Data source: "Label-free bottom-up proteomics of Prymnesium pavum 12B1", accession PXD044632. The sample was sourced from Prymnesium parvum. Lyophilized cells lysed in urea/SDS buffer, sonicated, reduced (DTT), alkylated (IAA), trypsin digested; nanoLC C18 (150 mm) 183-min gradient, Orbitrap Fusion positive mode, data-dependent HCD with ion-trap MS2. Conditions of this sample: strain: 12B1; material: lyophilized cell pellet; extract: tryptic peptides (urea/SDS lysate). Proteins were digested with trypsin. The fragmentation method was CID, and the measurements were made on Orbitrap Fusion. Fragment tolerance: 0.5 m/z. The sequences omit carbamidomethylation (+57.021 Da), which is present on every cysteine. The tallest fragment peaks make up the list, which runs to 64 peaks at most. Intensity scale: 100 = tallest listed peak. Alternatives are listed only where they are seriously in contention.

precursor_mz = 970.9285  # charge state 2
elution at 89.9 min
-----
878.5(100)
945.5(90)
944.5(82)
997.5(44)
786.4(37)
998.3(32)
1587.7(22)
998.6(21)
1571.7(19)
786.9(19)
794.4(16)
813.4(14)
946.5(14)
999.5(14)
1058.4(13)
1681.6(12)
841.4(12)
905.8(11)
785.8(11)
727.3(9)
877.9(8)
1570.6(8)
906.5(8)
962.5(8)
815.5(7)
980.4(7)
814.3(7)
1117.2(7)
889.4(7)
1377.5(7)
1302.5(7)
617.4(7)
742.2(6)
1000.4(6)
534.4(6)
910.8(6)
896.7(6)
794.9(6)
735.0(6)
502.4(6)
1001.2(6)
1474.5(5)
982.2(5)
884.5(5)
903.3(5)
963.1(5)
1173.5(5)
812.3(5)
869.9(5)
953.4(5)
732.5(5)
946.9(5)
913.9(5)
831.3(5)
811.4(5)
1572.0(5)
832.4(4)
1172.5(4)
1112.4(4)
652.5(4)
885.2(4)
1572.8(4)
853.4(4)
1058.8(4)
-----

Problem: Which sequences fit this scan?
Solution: DAPSPGDEDIPDDDKIEL
Match confidence: secure, 99%

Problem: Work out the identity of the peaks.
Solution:
y4	502.4
y5	617.4
y6	732.5
y14^2	786.4
y16^2	877.9
b9	884.5
b17^2	905.8
y8	944.5
b10	997.5
b10 13C	998.3
y10	1172.5
y14	1570.6

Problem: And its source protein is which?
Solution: Uncharacterized protein (AB1Y20_004056, A0AB34J8V3), residues 172 to 189.

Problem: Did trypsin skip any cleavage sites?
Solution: Total missed: 1 (after K15).